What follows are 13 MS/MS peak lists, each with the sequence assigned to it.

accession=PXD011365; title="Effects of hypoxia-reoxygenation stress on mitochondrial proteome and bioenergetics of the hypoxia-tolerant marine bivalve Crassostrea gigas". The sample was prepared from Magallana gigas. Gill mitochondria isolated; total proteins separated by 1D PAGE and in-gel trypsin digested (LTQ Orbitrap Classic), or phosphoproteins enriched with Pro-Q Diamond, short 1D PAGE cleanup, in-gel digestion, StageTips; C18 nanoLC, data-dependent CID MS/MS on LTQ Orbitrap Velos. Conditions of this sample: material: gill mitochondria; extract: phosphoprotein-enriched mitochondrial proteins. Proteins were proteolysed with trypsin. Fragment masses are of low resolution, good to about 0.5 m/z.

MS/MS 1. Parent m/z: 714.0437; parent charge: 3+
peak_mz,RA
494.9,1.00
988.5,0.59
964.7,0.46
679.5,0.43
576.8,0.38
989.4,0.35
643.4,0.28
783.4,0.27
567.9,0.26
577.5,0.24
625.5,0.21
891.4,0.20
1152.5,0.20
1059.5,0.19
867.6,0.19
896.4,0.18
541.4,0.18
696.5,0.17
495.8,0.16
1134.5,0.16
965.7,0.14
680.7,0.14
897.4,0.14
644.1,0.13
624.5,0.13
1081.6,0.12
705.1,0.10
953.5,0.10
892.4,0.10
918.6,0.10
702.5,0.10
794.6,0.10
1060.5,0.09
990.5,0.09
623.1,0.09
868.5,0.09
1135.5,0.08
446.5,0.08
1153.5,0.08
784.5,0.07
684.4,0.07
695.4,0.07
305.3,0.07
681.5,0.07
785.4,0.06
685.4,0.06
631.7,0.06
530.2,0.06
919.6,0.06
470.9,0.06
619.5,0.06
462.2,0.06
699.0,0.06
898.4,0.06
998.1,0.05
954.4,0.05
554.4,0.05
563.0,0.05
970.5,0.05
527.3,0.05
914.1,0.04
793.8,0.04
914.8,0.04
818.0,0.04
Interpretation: VLGHFNDIGKAPPVFQDASK (0.99)
Molecular formula: C98H150N26O28 | Precursor neutral mass: 2139.109 Da
Annotated peaks:
y3 +ASK: 305.3
y6 +FQD: 695.4
y8 +PV: 891.4
y9 +P: 988.5
y9^2: 494.9
y10 +A: 1059.5
y12^2 +GK: 623.1
y13^2 +I: 679.5
y16^2 +FND: 867.6
y17^3 +H: 624.5
y18^2 +G: 964.7
y18^3: 643.4
b5: 554.4
b7 +ND: 783.4
b8 +I: 896.4
b9 +G: 953.5
b10 +K: 1081.6
b10^2: 541.4
b11 +A: 1152.5
b11^2: 576.8
b12^2 +P: 625.5
b17^2: 918.6
y9-H2O: 970.5
b11-H2O^2: 567.9
b7 iso1: 784.5
y8 iso1: 892.4
b9 iso1: 954.4
y9 iso1: 989.4
y10 iso1: 1060.5
b11 iso1: 1153.5

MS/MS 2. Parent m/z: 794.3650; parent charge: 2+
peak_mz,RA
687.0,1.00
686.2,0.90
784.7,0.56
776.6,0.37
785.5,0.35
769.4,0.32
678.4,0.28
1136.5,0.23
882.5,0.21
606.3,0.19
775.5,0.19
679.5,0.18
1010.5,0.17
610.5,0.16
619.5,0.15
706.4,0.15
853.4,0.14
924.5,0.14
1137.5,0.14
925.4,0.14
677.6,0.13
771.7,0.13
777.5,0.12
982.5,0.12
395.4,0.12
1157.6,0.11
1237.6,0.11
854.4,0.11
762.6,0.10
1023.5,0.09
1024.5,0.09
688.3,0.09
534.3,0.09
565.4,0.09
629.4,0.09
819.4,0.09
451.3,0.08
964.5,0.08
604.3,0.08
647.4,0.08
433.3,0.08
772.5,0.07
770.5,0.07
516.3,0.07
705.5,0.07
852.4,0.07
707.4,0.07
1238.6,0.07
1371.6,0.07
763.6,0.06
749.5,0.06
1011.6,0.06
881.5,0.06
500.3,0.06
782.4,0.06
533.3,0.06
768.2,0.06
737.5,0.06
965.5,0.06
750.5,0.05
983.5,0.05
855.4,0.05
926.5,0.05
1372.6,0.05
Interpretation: TEEAFQLYNTESR (0.99)
Molecular formula: C68H102N18O26 | From protein: STAT transcription factor DNA-binding domain-containing protein (A0A8W8L5H2) | Organism: Magallana gigas | Precursor neutral mass: 1586.715 Da
Annotated peaks:
y5: 606.3
y6 +Y: 769.4
y7 +L: 882.5
y8 +Q: 1010.5
y9 +F: 1157.6
b6: 706.4
b7 +L: 819.4
b8 +Y: 982.5
b6-H2O: 688.3
b8-H2O: 964.5
parent-H2O^2: 785.5
b6 iso1: 707.4
y6 iso1: 770.5
b8 iso1: 983.5
y8 iso1: 1011.6

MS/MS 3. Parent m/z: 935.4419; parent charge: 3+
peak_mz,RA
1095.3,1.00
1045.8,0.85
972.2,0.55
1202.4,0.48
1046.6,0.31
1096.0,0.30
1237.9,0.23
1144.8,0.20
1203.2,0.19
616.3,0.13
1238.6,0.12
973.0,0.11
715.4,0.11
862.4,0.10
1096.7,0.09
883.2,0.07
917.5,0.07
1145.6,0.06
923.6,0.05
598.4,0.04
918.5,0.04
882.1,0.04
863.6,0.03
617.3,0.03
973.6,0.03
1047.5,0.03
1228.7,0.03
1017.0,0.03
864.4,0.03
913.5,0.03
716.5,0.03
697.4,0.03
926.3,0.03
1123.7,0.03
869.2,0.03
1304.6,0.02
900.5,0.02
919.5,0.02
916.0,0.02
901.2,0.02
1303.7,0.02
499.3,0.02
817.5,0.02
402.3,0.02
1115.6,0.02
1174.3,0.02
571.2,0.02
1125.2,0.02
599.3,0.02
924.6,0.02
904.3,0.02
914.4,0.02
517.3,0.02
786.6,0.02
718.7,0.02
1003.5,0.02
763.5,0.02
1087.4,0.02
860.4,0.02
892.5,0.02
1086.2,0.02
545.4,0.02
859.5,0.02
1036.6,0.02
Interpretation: GAAMADVVFPGAAYTEKEGTYVNTEGR (0.90)
Molecular formula: C122H186N32O42S | Precursor neutral mass: 2803.304 Da
Annotated peaks:
y17^2: 923.6
y18^2 +P: 972.2
y19^2 +F: 1045.8
y20^2 +V: 1095.3
y21^2 +V: 1144.8
y22^2 +D: 1202.4
y23^2 +A: 1237.9
b5: 402.3
b7 +DV: 616.3
b8 +V: 715.4
b9 +F: 862.4
b7-H2O: 598.4
b7-H2O iso1: 599.3
b7 iso1: 617.3
b8 iso1: 716.5
b9 iso1: 863.6

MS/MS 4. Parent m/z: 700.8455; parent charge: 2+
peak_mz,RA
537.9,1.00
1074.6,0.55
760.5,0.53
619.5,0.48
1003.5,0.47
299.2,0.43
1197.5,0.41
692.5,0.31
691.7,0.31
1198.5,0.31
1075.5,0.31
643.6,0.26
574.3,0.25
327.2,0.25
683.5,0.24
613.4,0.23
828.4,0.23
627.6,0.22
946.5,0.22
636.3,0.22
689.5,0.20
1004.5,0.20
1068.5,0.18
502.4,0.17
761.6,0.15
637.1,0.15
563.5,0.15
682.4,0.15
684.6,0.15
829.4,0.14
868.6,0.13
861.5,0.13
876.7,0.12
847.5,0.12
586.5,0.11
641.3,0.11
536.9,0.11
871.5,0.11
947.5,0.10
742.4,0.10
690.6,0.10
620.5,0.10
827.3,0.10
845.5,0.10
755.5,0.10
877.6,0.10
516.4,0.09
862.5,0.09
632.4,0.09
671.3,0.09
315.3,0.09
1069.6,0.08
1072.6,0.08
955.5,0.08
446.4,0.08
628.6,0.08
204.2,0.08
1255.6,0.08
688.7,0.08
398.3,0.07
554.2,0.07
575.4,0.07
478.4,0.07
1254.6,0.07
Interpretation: YYAGWADKIEGK (0.99)
Molecular formula: C66H93N15O19 | Precursor neutral mass: 1399.676 Da
Annotated peaks:
y2 +GK: 204.2
y4 +IE: 446.4
y5 +K: 574.3
y6 +D: 689.5
y7 +A: 760.5
y8 +W: 946.5
y9 +G: 1003.5
y9^2: 502.4
y10 +A: 1074.6
y10^2: 537.9
y11^2 +Y: 619.5
b2 +YY: 327.2
b3 +A: 398.3
b5 +GW: 641.3
b7 +AD: 827.3
b8 +K: 955.5
b8^2: 478.4
b9 +I: 1068.5
b10 +E: 1197.5
b11 +G: 1254.6
y7-H2O: 742.4
a2: 299.2
a5: 613.4
parent-H2O^2: 691.7
y5 iso1: 575.4
y6 iso1: 690.6
y7 iso1: 761.6
y8 iso1: 947.5
y9 iso1: 1004.5
b9 iso1: 1069.6
y10 iso1: 1075.5
b10 iso1: 1198.5

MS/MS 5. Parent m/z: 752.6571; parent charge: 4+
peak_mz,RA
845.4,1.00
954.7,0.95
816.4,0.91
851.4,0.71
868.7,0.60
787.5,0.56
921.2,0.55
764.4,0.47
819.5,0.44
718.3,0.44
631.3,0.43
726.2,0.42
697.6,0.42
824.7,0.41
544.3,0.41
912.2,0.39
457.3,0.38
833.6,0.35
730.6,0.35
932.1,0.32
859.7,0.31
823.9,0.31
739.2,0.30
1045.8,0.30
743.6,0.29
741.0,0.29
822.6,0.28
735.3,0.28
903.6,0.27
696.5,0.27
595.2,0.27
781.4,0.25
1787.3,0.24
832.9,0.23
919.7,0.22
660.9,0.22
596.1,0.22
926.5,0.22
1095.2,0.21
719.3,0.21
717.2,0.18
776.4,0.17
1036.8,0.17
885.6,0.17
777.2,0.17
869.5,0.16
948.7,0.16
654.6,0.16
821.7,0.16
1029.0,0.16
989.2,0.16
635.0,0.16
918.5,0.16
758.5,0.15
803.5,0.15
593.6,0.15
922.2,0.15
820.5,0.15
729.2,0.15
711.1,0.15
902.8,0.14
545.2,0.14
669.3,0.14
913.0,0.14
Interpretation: TLTDNQFHIPVAITLASPVAVTSSSPNVK (0.99)
Molecular formula: C134H219N35O43 | Precursor neutral mass: 3006.599 Da
Annotated peaks:
y4: 457.3
y5 +S: 544.3
y6 +S: 631.3
y7 +S: 718.3
y8 +T: 819.5
y9 +V: 918.5
y12^2 +PVA: 593.6
y15^2 +LAS: 729.2
y19^2: 921.2
y27^3: 932.1
b12^2: 669.3
b13^2 +I: 726.2
b14^2 +T: 776.4
b15^2 +L: 832.9
b16^2 +A: 868.7
b17^2 +S: 912.2
b20^2 +PVA: 1045.8
b20-H2O^2: 1036.8
b16-H2O^2 or y25^3: 859.7
y7 iso1: 719.3

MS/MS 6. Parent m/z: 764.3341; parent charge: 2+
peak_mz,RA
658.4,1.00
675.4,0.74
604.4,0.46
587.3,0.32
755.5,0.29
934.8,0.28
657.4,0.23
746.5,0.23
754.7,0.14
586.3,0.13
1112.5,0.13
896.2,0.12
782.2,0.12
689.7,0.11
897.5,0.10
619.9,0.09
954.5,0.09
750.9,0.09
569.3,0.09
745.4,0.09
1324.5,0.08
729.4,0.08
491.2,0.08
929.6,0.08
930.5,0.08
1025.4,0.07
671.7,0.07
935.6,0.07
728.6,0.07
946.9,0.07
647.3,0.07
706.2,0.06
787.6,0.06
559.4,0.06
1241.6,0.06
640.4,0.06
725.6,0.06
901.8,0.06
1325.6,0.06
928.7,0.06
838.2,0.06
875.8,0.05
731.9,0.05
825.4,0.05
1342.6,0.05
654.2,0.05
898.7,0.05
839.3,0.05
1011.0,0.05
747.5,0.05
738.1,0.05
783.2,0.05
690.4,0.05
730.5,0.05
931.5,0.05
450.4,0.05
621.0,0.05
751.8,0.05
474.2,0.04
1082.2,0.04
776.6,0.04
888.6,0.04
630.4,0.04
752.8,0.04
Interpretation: NATESAEDMEFVGK (0.90)
Molecular formula: C63H98N16O26S | Precursor neutral mass: 1526.654 Da
Annotated peaks:
y4: 450.4
y7 +DME: 825.4
y8 +E: 954.5
y9 +A: 1025.4
y10 +S: 1112.5
y11 +E: 1241.6
y12 +T: 1342.6
b12: 1324.5
parent-H2O^2: 755.5

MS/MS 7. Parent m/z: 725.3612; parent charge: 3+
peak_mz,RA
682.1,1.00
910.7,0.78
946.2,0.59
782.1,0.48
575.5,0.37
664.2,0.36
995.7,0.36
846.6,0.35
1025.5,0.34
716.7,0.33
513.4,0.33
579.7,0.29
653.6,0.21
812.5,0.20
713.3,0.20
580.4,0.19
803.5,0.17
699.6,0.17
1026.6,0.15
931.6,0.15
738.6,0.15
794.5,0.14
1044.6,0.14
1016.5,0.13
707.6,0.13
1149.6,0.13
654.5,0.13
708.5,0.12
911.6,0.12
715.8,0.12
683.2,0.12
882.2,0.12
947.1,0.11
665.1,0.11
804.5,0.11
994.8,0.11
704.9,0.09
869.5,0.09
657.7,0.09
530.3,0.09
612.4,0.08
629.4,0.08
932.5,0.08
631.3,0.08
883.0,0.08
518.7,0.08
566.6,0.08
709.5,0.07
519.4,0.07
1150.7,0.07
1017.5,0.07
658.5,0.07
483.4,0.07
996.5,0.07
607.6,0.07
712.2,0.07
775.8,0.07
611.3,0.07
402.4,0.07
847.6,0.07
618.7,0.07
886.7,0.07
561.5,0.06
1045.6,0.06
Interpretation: AIVAGAESLGM[Oxidation]PSMVHGMFPR (0.90)
Molecular formula: C94H152N26O27S3 | Precursor neutral mass: 2173.062 Da
Annotated peaks:
y10^2: 579.7
y11^2 +M[Oxidation]: 653.6
y12^2 +G: 682.1
y13^2 +L: 738.6
y14^2 +S: 782.1
y15^2 +E: 846.6
y16^2 +A: 882.2
y17^2 +G: 910.7
y18^2 +A: 946.2
y18^3: 631.3
y19^2 +V: 995.7
y19^3: 664.2
b6: 483.4
b7 +E: 612.4
b8 +S: 699.6
b9 +L: 812.5
b10 +G: 869.5
b11 +M[Oxidation]: 1016.5
y3-NH3: 402.4
y9-NH3: 1044.6
b9-H2O: 794.5
b11 iso1: 1017.5
y9-NH3 iso1: 1045.6

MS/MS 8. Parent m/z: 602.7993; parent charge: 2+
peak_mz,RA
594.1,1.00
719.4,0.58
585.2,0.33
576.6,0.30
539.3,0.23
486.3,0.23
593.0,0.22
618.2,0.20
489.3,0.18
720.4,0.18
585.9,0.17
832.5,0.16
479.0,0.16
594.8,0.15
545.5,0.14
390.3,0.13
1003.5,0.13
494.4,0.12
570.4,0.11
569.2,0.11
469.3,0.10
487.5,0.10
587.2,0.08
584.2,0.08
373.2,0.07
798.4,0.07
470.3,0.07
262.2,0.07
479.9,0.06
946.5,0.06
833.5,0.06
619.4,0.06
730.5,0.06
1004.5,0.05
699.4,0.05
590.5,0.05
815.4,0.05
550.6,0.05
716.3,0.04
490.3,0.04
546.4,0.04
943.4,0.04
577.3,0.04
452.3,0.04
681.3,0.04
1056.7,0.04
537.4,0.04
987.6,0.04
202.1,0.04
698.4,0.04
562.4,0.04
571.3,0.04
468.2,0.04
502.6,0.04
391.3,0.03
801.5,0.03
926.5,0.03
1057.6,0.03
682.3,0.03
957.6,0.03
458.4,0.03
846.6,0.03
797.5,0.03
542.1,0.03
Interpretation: NSGNLTEVQSR (0.99)
Molecular formula: C47H81N17O20 | Precursor neutral mass: 1203.584 Da
Annotated peaks:
y2 +SR: 262.2
y3 +Q: 390.3
y4 +V: 489.3
y5 +E: 618.2
y6 +T: 719.4
y7 +L: 832.5
y8 +N: 946.5
y9 +G: 1003.5
b2 +NS: 202.1
b5 +GNL: 486.3
b7 +TE: 716.3
b9 +VQ: 943.4
b5-H2O: 468.2
b5-NH3: 469.3
b6-H2O: 569.2
b6-NH3: 570.4
b7-NH3: 699.4
b8-H2O: 797.5
b8-NH3: 798.4
b9-NH3: 926.5
parent-H2O^2: 594.1
parent-NH3^2: 594.8
y3 iso1: 391.3
y4 iso1: 490.3
b6-NH3 iso1: 571.3
y5 iso1: 619.4
y6 iso1: 720.4
y7 iso1: 833.5
y9 iso1: 1004.5

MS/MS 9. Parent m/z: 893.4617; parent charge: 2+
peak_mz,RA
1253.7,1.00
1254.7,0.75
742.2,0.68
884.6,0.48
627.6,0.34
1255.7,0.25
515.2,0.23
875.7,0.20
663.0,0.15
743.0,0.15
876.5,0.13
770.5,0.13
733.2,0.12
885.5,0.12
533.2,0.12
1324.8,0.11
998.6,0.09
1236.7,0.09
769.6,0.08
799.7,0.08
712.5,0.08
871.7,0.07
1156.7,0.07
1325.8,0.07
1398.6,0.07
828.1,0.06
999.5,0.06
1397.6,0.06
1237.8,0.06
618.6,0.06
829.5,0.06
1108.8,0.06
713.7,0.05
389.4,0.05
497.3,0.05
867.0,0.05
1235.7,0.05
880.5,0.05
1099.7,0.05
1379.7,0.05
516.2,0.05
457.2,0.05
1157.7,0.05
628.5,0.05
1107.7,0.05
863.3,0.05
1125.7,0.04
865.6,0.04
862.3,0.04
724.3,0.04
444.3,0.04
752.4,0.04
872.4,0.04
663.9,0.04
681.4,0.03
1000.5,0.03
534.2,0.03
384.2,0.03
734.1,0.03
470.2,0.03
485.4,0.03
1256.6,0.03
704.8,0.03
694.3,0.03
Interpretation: MGDGTAPGTTQGPLINKK (0.99)
Molecular formula: C75H128N22O26S | Precursor neutral mass: 1784.909 Da
Annotated peaks:
y3 +NKK: 389.4
y6 +PLI: 712.5
y7 +G: 769.6
y9 +TQ: 998.6
y10 +T: 1099.7
y11 +G: 1156.7
y12 +P: 1253.7
y12^2: 627.6
y13 +A: 1324.8
y13^2: 663.0
y15^2 +GT: 742.2
y17^2 +GD: 828.1
b6: 533.2
b15: 1397.6
y4-NH3: 485.4
y7-NH3: 752.4
y8-NH3: 880.5
y12-H2O: 1235.7
y12-NH3: 1236.7
b5-H2O: 444.3
b6-H2O: 515.2
b9-H2O: 770.5
b15-H2O: 1379.7
parent-H2O^2: 884.6
b6 iso1: 534.2
y11 iso1: 1157.7
y12-NH3 iso1: 1237.8
y12 iso1: 1254.7
y13 iso1: 1325.8
b15 iso1: 1398.6

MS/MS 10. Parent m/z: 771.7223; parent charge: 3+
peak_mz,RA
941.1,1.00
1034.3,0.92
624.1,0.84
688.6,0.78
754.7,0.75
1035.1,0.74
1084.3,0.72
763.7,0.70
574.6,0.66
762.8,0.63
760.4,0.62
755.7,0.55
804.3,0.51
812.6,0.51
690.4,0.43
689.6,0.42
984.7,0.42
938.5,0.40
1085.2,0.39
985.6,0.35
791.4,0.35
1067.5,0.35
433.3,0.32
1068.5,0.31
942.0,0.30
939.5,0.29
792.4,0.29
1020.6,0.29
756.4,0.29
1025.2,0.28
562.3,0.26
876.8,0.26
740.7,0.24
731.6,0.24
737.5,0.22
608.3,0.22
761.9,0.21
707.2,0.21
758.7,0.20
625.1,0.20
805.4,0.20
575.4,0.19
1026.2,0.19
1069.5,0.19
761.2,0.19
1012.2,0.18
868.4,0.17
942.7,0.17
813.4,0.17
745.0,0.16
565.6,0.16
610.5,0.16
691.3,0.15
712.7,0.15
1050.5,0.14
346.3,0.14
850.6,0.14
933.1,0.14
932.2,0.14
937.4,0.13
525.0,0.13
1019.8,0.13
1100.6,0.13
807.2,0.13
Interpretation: FVSSNRLPM[Oxidation]VVEFTQESAQK (0.99)
Molecular formula: C101H161N27O33S | Precursor neutral mass: 2312.145 Da
Annotated peaks:
y4: 433.3
y5 +E: 562.3
y6 +Q: 690.4
y7 +T: 791.4
y8 +F: 938.5
y9 +E: 1067.5
y12^2 +M[Oxidation]VV: 707.2
y18^2: 1034.3
b9^2: 525.0
b10^2 +V: 574.6
b11^2 +V: 624.1
b12^2 +E: 688.6
b13^2 +F: 761.9
b14^2 +T: 812.6
b16^2 +QE: 941.1
b17^2 +S: 984.7
b19^2 +AQ: 1084.3
y9-NH3: 1050.5
y18-H2O^2: 1025.2
b16-H2O^2: 932.2
b6^2 or y3: 346.3
y8 iso1: 939.5

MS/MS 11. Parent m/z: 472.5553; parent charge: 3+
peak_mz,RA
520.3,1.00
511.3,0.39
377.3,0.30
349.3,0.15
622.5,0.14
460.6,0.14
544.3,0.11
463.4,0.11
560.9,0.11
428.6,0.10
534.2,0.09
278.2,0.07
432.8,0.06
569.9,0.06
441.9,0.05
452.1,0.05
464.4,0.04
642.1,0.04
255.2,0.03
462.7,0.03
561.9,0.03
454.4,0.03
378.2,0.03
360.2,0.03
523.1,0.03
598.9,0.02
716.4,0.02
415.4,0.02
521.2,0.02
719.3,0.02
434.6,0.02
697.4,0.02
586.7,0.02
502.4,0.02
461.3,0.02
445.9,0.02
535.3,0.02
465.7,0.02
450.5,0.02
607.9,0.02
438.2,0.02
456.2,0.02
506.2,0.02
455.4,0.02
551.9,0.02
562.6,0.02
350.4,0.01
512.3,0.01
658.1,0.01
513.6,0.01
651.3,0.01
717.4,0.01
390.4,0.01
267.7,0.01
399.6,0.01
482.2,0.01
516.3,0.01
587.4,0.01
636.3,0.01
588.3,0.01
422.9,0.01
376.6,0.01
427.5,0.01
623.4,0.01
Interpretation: GGYVPSGTYGSNTR (0.99)
Molecular formula: C60H90N18O22 | Precursor neutral mass: 1414.644 Da
Annotated peaks:
y5: 534.2
y6 +Y: 697.4
y8^2 +GT: 428.6
y10^2 +PS: 520.3
y11^2 +V: 569.9
b3 +GGY: 278.2
b4 +V: 377.3
b8: 719.3
b9^2 +Y: 441.9
y10-H2O^2: 511.3
y11-H2O^2: 560.9
y6^2 or a4: 349.3
b4 iso1: 378.2
y5 iso1: 535.3

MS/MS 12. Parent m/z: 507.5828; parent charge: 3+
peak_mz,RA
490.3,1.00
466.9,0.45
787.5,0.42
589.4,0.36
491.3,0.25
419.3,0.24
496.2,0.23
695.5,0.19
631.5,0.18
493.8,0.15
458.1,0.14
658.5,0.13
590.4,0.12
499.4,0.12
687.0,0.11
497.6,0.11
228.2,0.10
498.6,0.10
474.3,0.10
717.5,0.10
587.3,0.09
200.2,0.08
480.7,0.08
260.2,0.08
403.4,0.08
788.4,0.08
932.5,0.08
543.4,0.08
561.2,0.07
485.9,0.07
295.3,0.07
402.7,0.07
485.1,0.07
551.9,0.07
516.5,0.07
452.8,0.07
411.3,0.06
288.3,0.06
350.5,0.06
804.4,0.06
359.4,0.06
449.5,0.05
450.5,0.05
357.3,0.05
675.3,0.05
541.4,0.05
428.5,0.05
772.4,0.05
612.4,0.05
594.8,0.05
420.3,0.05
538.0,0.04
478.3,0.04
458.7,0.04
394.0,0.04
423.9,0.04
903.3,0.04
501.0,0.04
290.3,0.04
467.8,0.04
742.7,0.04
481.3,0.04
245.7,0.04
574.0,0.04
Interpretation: MKDWNEQVAMIR (0.99)
Molecular formula: C65H105N19O19S2 | Precursor neutral mass: 1519.727 Da
Annotated peaks:
y2 +IR: 288.3
y3 +M: 419.3
y4 +A: 490.3
y4^2: 245.7
y5 +V: 589.4
y6 +Q: 717.5
y6^2: 359.4
y7^2 +E: 423.9
y8^2 +N: 480.7
y9^2 +W: 574.0
y10^2 +D: 631.5
y11^2 +K: 695.5
b2 +MK: 260.2
b4 +DW: 561.2
b5 +N: 675.3
b6 +E: 804.4
b6^2: 402.7
b7 +Q: 932.5
b7^2: 466.9
b9^2 +VA: 551.9
b3-H2O: 357.3
y3 iso1: 420.3
y4 iso1: 491.3
y5 iso1: 590.4

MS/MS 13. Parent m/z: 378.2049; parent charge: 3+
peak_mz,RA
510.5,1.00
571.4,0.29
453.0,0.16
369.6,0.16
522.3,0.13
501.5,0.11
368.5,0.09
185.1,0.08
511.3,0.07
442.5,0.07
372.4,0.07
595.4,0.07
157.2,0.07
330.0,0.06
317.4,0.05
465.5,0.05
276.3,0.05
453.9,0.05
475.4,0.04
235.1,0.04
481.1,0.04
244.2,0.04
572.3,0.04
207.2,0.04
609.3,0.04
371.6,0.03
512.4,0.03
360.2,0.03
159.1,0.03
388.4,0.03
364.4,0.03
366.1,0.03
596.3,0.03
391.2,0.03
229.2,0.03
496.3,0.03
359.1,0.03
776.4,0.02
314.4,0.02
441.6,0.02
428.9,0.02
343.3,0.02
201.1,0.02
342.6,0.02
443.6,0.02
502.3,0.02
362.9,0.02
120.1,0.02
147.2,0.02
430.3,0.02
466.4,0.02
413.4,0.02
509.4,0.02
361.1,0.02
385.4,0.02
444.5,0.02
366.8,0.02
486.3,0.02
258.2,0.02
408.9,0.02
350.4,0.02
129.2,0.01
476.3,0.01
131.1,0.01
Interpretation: IDKWDSAAVK (0.99)
Molecular formula: C51H81N13O16 | Precursor neutral mass: 1131.593 Da
Annotated peaks:
y3 +AVK: 317.4
y4 +A: 388.4
y5 +S: 475.4
y7 +WD: 776.4
y8^2 +K: 453.0
y9^2 +D: 510.5
y9-H2O^2: 501.5
a2: 201.1
y5 iso1: 476.3